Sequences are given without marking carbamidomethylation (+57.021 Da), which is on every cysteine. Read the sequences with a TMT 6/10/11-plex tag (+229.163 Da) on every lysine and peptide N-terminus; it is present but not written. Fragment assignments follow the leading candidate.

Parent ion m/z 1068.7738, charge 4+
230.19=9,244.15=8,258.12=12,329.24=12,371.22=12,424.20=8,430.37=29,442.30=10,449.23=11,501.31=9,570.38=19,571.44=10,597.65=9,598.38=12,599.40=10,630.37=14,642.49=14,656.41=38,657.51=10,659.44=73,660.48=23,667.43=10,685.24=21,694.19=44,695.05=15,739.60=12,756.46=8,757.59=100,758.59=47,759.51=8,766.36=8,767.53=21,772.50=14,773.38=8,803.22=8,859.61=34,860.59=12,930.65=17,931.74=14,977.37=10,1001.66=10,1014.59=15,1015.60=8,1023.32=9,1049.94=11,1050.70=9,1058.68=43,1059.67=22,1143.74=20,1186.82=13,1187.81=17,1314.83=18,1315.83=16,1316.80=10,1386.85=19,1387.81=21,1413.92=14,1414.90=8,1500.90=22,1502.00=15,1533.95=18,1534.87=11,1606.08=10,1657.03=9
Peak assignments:
m/z 449.23: y4
m/z 659.44: y6
m/z 772.50: y7
m/z 859.61: y8
m/z 930.65: y9
m/z 1001.66: y10
m/z 1058.68: y11
m/z 1186.82: y12
m/z 1314.83: y13
m/z 1413.92: y14
m/z 1500.90: y15
m/z 1657.03: y17
m/z 1049.94: y22++
m/z 656.41: b4
m/z 757.59: b5
m/z 1014.59: b7
m/z 1143.74: b8
m/z 694.19: b10++
m/z 1533.95: b11
m/z 767.53: b11++
m/z 803.22: b12++
m/z 642.49: y6-NH3
m/z 739.60: b5-H2O
m/z 430.37: b2 or y8++
m/z 1386.85: b10 or b25++
m/z 657.51: b4 isotope
m/z 660.48: y6 isotope
m/z 758.59: b5 isotope
m/z 773.38: y7 isotope
m/z 860.59: y8 isotope
m/z 1015.60: b7 isotope
m/z 1059.67: y11 isotope
m/z 1315.83: y13 isotope
m/z 1414.90: y14 isotope
m/z 1502.00: y15 isotope
m/z 1534.87: b11 isotope
Peptide: VTPETPCENEFAEGSALLPGSEAGVSVQQGAASLPLGGCR
Conf.: 99%
Could also be: -
Theoretical neutral mass: 4271.0677 Da | Mass error: -0.4 ppm | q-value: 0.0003 | Protein's organism: Homo sapiens | Residues whose order the peaks leave open: V1-E4, P6-C7, N9-E10, E13-L18, P19-A23, G24-V25, P35-L36, G37-R40

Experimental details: The sample was sourced from Homo sapiens. The sample was digested using trypsin. The instrument in this experiment was Orbitrap Fusion; ions were fragmented by HCD. Expect fragment mass errors of up to 0.5 m/z.